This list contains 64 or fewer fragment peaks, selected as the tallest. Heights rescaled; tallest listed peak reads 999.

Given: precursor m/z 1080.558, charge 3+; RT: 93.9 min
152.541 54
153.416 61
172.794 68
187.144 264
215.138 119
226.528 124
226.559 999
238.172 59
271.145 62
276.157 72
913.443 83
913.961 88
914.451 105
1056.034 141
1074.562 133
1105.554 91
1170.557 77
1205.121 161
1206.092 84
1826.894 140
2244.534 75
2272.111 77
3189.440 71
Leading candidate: TITTTAEIAQVATISANGDAHVGNLIAQAMEK, toss-up
Precursor neutral mass: 3238.652 Da
Assigned peaks:
ion	m/z
a2	187.14
b2	215.14
y2	276.16
y18^2+	913.44
y21^2+	1056.03
y10	1074.56
y22^2+	1105.55
y24^2+	1205.12

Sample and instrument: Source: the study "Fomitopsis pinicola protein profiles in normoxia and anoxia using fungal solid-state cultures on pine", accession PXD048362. Sample species: Fomitopsis pinicola. The peptides come from proteins digested with trypsin. Tandem mass spectra were obtained on Orbitrap Exploris 480.